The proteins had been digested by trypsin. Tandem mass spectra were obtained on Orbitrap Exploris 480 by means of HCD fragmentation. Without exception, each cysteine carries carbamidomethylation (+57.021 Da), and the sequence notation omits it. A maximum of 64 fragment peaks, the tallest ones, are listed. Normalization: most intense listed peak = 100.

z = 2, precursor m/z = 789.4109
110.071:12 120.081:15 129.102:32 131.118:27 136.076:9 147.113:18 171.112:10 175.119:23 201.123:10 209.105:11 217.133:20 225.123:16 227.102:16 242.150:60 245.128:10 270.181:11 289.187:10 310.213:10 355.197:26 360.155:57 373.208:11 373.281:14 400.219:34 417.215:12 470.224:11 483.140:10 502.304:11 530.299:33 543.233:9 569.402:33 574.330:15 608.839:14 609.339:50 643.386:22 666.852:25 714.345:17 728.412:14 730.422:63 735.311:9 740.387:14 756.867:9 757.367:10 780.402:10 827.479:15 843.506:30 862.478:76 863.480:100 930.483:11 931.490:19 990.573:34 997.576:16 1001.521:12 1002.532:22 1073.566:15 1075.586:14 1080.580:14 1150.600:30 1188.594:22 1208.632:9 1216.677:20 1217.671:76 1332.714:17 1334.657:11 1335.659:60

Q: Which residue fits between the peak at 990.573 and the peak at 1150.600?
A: A residue mass of 160.031, that of cysteine (C) with carbamidomethylation, matches the observed gap of 160.027.

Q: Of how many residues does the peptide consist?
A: The peptide has 14 residues.

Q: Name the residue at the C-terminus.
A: Arginine (R).

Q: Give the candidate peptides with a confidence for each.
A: IGEQCFIGVNATLR 99%

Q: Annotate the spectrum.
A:
- 120.081: Imm-F
- 171.112: b2
- 175.119: y1
- 574.330: y5
- 730.422: y7
- 735.311: b6
- 780.402: precursor-18^2
- 843.506: y8
- 990.573: y9
- 1150.600: y10